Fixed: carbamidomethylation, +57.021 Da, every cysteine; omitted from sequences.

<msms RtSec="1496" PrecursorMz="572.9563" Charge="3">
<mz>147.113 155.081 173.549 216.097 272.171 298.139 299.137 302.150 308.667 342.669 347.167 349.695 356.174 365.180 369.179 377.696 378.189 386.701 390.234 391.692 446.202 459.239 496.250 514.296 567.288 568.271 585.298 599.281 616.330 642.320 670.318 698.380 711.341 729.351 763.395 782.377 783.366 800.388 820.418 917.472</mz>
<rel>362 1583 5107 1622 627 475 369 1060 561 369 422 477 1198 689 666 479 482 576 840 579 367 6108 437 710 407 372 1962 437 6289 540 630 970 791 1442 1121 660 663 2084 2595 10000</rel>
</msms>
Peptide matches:
1. SQKPSNSAPGFPEAATK - 99%
Modified residues: none
Formula: C74H117N21O26
Calculated mass: 1715.8479 Da
Share of listed intensity explained: 75%
Protein: 2'-5'-oligoadenylate synthase 3 (Oas3, Q8VI93)
Organism: Mus musculus
Precursor neutral mass: 1715.847 Da
Stretches of unproven order: S1-Q2, K3-N6, P12-E13, A14-T16
Peak assignments: y1 = 147.113; y4 = 390.234; y6 = 616.330; y6(2+) = 308.667; y7 = 763.395; y8 = 820.418; y9 = 917.472; y9(2+) = 459.239; b2 = 216.097; b6 = 642.320; b7 = 729.351; b7(2+) = 365.180; b8 = 800.388; b7-18 = 711.341; b7-18(2+) = 356.174; b8-18 = 782.377; b8-17 = 783.366; b8-18(2+) = 391.692; internal PG = 155.081; internal PEA = 298.139; internal PSN = 299.137; internal PGF = 302.150; internal PEAA = 369.179; internal PGFPEA = 599.281

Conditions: Organism of origin: Mus musculus. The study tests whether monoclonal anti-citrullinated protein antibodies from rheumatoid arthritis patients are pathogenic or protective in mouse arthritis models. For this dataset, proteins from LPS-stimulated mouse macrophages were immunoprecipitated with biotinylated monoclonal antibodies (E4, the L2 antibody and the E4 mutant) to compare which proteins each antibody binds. Conditions of this sample: material: macrophage protein extract; treatment: LPS stimulation overnight; dose: 500 ng/ml LPS; extract: immunoprecipitation with biotinylated monoclonal antibody. For digestion, trypsin was used. The instrument in this experiment was Orbitrap Fusion Lumos; ions were fragmented by HCD.